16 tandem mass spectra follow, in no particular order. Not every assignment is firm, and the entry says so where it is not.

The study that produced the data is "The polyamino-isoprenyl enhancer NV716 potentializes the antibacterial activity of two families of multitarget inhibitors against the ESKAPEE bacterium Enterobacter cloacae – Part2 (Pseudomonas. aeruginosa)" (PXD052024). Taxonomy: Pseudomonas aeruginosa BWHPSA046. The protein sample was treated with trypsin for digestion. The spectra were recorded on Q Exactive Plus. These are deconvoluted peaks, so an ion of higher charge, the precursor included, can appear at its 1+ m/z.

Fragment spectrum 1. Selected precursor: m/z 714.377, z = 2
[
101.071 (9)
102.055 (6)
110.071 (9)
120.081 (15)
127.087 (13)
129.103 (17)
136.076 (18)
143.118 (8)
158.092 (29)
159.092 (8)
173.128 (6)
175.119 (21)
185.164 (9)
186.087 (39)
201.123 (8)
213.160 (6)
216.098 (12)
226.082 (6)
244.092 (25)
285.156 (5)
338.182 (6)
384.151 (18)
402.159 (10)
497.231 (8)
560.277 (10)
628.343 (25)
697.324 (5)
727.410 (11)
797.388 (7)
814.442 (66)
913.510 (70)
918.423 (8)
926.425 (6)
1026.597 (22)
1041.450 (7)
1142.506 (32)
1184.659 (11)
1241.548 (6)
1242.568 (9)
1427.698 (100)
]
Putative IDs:
* NEGTIVSVSD[-18.0106]GIVR (weak, 60%)
* NEGTIVSVS[-18.0106]DGIVR (very weak, 25%)
The doubt is over which residue is modified.
From protein: ATP synthase subunit alpha (atpA, Q9HT18)
Fragment annotation (best match):
y1 175.119
y6 628.343
y7 727.410
y8 814.442
y9 913.510
y10 1026.597
y12 1184.659
b2 244.092
b4 402.159
y1-NH3 158.092
b2-H2O 226.082
b4-H2O 384.151
b5-H2O 497.231
a2 216.098
int. IV-CO 185.164
int. IV 213.160
Imm-E 102.055

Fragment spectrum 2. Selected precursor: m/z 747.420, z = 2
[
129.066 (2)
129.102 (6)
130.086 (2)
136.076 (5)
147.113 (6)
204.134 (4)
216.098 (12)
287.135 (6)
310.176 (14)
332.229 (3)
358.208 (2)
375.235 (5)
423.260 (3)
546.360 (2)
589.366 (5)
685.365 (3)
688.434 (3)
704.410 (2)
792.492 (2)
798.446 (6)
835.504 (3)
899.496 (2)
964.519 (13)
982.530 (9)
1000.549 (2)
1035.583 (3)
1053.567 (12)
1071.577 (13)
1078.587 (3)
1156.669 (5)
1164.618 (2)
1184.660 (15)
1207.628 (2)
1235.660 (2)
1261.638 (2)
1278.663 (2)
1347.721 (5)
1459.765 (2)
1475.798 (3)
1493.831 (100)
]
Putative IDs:
* RQE[+57.0215]TLLTTAIYK (weak, 55%)
* [+57.0215]-RQETLLTTAIYK (very weak, 15%)
* anything else (very weak, 30%)
The doubt is over which residue is modified.
Fragment annotation (best match):
y1 147.113
y2 310.176
y3 423.260
b5 685.365
b6 798.446
b7 899.496
b8 1000.549
b9 1071.577
b10 1184.660
b11 1347.721
y1-H2O 129.102
y1-NH3 130.086
b8-H2O 982.530
b9-H2O 1053.567
a10 1156.669
precursor 1493.831
Imm-Y 136.076

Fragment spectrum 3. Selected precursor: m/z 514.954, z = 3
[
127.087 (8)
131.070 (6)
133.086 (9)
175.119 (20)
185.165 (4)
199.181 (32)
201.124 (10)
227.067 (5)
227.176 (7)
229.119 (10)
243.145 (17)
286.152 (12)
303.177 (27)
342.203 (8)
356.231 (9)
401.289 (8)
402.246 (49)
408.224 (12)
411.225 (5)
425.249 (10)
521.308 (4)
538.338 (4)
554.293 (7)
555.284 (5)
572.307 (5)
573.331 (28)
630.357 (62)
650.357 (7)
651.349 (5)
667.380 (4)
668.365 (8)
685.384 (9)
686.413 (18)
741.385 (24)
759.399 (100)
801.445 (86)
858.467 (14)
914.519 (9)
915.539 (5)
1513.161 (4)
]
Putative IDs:
* AK[+43.0058]LESLVEDLVQR (moderate, 80%)
* [+43.0058]-AKLESLVEDLVQR (very weak, 5%)
The doubt is over which residue is modified.
From protein: Chaperone protein DnaK (dnaK, Q9HV43)
Fragment annotation (best match):
y1 175.119
y2 303.177
y3 402.246
y5 630.357
y6 759.399
y7 858.467
b2 243.145
b3 356.231
b5 572.307
b6 685.384
y2-NH3 286.152
y6-H2O 741.385
b5-H2O 554.293
b6-H2O 667.380
b6-NH3 668.365
int. SL 201.124
int. VE 229.119
int. LVE 342.203

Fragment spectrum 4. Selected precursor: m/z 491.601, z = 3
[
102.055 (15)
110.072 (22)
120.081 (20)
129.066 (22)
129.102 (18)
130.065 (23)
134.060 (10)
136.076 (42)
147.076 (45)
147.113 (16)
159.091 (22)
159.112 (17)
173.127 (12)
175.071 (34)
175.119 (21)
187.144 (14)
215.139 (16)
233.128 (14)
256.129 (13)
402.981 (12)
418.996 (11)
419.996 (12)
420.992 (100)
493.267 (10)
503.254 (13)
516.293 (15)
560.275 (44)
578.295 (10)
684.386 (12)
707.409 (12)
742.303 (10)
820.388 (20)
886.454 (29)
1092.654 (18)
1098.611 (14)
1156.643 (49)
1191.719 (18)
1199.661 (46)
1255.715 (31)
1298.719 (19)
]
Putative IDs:
* SSVTLVHK[+43.0058]GNIM[+15.9949]K (strong, 90%)
Molecular formula: C62H109N19O20S
From protein: Isocitrate dehydrogenase [NADP] (icd, Q02NB5)
Fragment annotation:
y1 147.113
y5 578.295
y7 886.454
y8++ 493.267
y9 1098.611
y10 1199.661
y11 1298.719
b2 175.071
y1-H2O 129.102
y12-H2O++ 684.386
b3-H2O 256.129
a2 147.076
Imm-H 110.072

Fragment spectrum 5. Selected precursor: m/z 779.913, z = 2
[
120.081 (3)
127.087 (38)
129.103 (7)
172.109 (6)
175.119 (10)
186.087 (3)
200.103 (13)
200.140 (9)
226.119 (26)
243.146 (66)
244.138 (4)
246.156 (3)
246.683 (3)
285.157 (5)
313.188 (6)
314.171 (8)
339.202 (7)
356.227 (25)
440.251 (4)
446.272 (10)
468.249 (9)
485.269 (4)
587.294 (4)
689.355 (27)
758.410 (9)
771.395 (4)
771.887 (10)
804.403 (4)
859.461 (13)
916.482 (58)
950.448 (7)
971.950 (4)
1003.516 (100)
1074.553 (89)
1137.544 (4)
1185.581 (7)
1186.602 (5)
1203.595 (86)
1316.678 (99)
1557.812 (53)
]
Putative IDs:
* AK[+43.0058]LEASGGINEGTLR (strong, 85%)
* [+43.0058]-AKLEASGGINEGTLR (very weak, 5%)
The doubt is over which residue is modified.
Molecular formula: C64H111N21O24
From protein: Nicotinate-nucleotide pyrophosphorylase [carboxylating] (nadC, P30819)
Fragment annotation (best match):
y1 175.119
y4 446.272
y6 689.355
y8 859.461
y9 916.482
y10 1003.516
y11 1074.553
y12 1203.595
y13 1316.678
b2 243.146
b3 356.227
b4 485.269
y12-H2O 1185.581
b2-NH3 226.119
b3-NH3 339.202
b4-NH3 468.249
precursor-NH3++ 771.395
int. GIN 285.157
int. LEA 314.171

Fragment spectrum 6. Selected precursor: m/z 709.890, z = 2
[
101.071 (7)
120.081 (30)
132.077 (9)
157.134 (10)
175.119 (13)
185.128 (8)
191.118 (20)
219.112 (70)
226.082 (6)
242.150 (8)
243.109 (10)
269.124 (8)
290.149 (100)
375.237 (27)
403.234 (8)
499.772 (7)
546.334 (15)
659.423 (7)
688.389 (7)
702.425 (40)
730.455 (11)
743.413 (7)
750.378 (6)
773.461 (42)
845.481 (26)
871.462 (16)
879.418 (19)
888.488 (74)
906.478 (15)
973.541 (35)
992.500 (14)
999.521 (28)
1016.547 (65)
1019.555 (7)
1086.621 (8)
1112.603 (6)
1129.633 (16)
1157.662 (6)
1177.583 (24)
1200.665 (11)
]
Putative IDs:
* FAALQDAGVK[+43.0058]TVR (strong, 90%)
Molecular formula: C62H103N19O19
From protein: Succinate--CoA ligase [ADP-forming] subunit alpha (sucD, Q51567)
Fragment annotation:
y1 175.119
y3 375.237
y4 546.334
y6 702.425
y7 773.461
y8 888.488
y9 1016.547
y10 1129.633
y11 1200.665
b2 219.112
b3 290.149
b4 403.234
y8-NH3 871.462
y9-NH3 999.521
y9-H2O++ 499.772
y10-NH3 1112.603
a2 191.118
int. AL-CO 157.134
int. AL 185.128
int. LQ 242.150
Imm-Q 101.071
Imm-F 120.081

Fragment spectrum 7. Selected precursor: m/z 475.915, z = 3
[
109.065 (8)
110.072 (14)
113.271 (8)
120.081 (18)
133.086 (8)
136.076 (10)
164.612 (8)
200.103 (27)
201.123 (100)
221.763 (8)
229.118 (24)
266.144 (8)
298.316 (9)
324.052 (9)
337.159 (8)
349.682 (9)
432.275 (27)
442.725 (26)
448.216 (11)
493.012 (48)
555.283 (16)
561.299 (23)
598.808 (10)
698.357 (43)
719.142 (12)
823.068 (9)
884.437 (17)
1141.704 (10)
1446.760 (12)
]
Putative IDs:
* DLAQLWHLESGR selected as M+1 (strong, 90%)
Molecular formula: C63H97N19O19
Fragment annotation:
y4 448.216
y5 561.299
y6 698.357
y6++ 349.682
y7 884.437
y7++ 442.725
y10++ 598.808
b2 229.118
a2 201.123
int. AQ 200.103
Imm-H 110.072

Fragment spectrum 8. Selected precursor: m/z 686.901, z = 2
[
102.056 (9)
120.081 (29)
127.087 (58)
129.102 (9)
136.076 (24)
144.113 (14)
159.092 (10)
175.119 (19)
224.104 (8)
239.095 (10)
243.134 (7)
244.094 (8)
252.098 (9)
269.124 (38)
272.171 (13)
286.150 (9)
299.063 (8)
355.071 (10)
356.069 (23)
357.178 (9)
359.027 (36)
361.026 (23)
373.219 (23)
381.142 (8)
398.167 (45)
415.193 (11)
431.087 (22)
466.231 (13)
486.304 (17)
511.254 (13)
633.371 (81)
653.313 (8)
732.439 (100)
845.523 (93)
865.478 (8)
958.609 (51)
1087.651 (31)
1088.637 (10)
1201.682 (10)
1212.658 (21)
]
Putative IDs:
* K[+43.0058]NELLVFLTPR (moderate, 80%)
* [+43.0058]-KNELLVFLTPR (very weak, 10%)
The doubt is over which residue is modified.
From protein: Fimbrial assembly protein PilQ (pilQ, P34750)
Fragment annotation (best match):
y1 175.119
y2 272.171
y3 373.219
y4 486.304
y5 633.371
y6 732.439
y7 845.523
y8 958.609
y9 1087.651
y10 1201.682
b2 286.150
b3 415.193
b2-NH3 269.124
b3-NH3 398.167
b4-NH3 511.254
a1 144.113
int. EL 243.134
int. NE 244.094
int. NEL 357.178
Imm-E 102.056
Imm-F 120.081

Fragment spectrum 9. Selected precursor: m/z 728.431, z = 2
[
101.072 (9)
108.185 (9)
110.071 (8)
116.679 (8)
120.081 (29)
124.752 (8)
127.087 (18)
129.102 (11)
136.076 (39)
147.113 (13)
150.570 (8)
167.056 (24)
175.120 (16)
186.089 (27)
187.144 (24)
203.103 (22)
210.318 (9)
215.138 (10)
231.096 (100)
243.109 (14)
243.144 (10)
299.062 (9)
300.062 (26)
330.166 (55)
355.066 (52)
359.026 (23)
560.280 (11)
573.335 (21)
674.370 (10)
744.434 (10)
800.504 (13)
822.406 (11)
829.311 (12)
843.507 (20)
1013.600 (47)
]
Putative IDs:
* TEVLGLVK[+43.0058]AQQVK (strong, 90%)
Molecular formula: C64H114N18O20
From protein: NAD-specific glutamate dehydrogenase (gdhB, Q9HZE0)
Fragment annotation:
y1 147.113
y5 573.335
y6 744.434
y7 843.507
y9 1013.600
b2 231.096
b3 330.166
y1-H2O 129.102
a2 203.103
Imm-Q 101.072

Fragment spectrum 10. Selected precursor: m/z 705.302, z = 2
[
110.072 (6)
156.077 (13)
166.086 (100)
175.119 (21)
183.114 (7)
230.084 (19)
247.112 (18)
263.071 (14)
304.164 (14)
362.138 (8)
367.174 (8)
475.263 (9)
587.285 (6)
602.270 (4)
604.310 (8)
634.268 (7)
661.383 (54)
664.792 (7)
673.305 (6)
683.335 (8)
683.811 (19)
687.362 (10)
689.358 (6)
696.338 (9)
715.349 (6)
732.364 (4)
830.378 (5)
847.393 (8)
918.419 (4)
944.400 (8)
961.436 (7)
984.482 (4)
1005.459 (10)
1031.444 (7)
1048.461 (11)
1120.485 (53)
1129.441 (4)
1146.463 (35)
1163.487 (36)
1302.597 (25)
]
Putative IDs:
* VM[+15.9949]DSNDQEK[+43.0058]ER (strong, 90%)
Molecular formula: C53H88N18O25S
Fragment annotation:
y1 175.119
y2 304.164
y3 475.263
y4 604.310
y5 732.364
y6 847.393
y7 961.436
y8 1048.461
y9 1163.487
b2 247.112
b3 362.138
y4-NH3 587.285
y5-NH3 715.349
y7-NH3 944.400
y8-NH3 1031.444
y9-NH3 1146.463
b2-CH4SO 183.114
precursor-CH4SO++ 673.305

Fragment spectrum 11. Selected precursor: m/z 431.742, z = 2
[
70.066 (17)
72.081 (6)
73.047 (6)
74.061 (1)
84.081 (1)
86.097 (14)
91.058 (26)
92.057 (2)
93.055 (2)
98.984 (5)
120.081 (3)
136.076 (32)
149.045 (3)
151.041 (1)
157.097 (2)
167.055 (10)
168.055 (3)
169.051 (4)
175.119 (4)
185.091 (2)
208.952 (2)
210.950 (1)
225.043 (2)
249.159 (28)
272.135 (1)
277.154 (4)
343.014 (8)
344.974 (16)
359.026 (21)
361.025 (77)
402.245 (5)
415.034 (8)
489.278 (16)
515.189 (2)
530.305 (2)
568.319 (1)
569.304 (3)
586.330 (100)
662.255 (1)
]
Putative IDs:
* YLPSLNR (strong, 95%)
Molecular formula: C39H63N11O11
From protein: Oxygen-independent coproporphyrinogen III oxidase (hemN, P77915)
Fragment annotation:
y1 175.119
y3 402.245
y4 489.278
y5 586.330
b2 277.154
y2-NH3 272.135
y5-H2O 568.319
y5-NH3 569.304
a2 249.159
int. PS-CO 157.097
int. PS 185.091
Imm-P 70.066
Imm-L/I 86.097
Imm-Y 136.076

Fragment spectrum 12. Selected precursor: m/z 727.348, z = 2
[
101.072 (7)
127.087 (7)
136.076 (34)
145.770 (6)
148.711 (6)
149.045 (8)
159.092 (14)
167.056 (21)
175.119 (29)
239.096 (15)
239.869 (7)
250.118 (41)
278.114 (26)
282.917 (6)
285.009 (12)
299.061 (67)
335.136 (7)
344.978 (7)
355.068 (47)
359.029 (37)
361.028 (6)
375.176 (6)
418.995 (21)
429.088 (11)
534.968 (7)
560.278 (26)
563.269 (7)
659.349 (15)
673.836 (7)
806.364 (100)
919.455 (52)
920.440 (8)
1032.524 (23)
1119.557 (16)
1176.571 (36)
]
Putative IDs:
* NYGSLIGE[+57.0215]STAER (weak, 60%)
* NYGSLIGESTAE[+57.0215]R (very weak, 10%)
* anything else (very weak, 30%)
The doubt is over which residue is modified.
Fragment annotation (best match):
y1 175.119
y5 563.269
y6++ 375.176
y7 806.364
y8 919.455
y9 1032.524
y10 1119.557
y10++ 560.278
y11 1176.571
b2 278.114
b3 335.136
a2 250.118
Imm-Y 136.076

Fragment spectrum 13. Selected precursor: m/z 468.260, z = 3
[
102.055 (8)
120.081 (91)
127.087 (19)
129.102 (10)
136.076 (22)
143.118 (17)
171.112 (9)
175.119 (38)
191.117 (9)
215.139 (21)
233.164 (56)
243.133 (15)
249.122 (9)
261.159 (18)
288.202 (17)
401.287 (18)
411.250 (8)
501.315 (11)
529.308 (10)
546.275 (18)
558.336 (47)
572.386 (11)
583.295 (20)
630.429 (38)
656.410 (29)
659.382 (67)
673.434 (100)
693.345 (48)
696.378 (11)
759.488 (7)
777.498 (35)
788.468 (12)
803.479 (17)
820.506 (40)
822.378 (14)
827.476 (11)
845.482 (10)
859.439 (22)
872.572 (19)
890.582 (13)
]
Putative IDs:
* GK[+43.0058]DTISVTGNVLR (moderate, 80%)
* [+43.0058]-GKDTISVTGNVLR (very weak, 5%)
The doubt is over which residue is modified.
Fragment annotation (best match):
y1 175.119
y2 288.202
y4 501.315
y5 558.336
y6 659.382
y8 845.482
y8-H2O 827.476

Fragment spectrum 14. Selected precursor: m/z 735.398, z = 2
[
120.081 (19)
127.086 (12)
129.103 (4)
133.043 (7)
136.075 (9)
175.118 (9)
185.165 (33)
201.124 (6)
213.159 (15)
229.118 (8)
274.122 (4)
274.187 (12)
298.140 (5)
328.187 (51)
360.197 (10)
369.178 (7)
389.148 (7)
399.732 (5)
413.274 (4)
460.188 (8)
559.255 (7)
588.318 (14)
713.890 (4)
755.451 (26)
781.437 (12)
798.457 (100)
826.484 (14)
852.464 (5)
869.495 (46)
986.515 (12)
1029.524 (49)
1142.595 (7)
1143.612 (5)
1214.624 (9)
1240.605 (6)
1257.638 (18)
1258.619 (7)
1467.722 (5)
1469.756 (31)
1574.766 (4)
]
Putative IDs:
* VIDLC[+57.0215]APIGK[+43.0058]GQR (strong, 90%)
Molecular formula: C62H108N20O19S
From protein: Transcription termination factor Rho (rho, Q9HTV1)
Fragment annotation:
y1 175.118
y3 360.197
y5 588.318
y7 798.457
y7++ 399.732
y8 869.495
y9 1029.524
y10 1142.595
y11 1257.638
b2 213.159
b3 328.187
y7-NH3 781.437
y8-NH3 852.464
y11-NH3 1240.605
a2 185.165
int. ID-CO 201.124
int. ID 229.118
int. LC[+57.0215] 274.122
int. DLC[+57.0215] 389.148
int. DLC[+57.0215]A 460.188
Imm-C(cam) 133.043

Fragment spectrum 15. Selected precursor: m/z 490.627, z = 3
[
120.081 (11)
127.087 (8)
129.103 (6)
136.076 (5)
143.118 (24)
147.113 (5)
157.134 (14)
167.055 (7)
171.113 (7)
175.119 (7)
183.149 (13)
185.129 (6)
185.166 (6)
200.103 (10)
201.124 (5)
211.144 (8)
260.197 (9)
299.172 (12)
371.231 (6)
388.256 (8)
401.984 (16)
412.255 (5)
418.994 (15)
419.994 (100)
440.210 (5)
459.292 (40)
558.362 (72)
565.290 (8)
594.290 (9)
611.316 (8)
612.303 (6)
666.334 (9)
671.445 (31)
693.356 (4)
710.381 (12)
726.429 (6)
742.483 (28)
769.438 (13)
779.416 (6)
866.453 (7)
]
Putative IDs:
* GIDK[+43.0058]ATVAIVAQLK (strong, 90%)
Molecular formula: C65H116N18O20
From protein: Chaperonin GroEL (groEL, P30718)
Fragment annotation:
y1 147.113
y2 260.197
y3 388.256
y4 459.292
y5 558.362
y6 671.445
y7 742.483
b2 171.113
y1-H2O 129.103
y3-NH3 371.231
b4-NH3 440.210
b6-H2O 611.316
b6-NH3 612.303
b7-H2O 710.381
a2 143.118
int. AI-CO 157.134
int. AI 185.129
int. AQ 200.103
int. TV 201.124
int. VAQ 299.172
int. IVAQ 412.255

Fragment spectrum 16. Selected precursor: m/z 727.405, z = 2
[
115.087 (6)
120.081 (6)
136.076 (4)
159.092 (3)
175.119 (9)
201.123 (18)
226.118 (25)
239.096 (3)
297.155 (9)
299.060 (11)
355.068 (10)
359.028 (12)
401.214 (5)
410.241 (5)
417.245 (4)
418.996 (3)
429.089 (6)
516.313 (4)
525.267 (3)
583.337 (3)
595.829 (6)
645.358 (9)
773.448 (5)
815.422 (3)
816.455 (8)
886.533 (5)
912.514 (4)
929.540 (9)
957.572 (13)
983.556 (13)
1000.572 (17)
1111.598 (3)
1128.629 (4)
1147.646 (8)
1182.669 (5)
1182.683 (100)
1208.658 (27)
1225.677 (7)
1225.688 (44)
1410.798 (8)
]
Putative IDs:
* DLPQALK[+43.0058]EVLER (strong, 90%)
Molecular formula: C63H108N18O21
Fragment annotation:
y1 175.119
y3 417.245
y4 516.313
y5 645.358
y6 816.455
y7 929.540
y8 1000.572
y9 1128.629
y10 1225.688
b5 525.267
y7-NH3 912.514
y8-NH3 983.556
y9-NH3 1111.598
y10-NH3 1208.658
a2 201.123
int. PQA 297.155
int. LPQA 410.241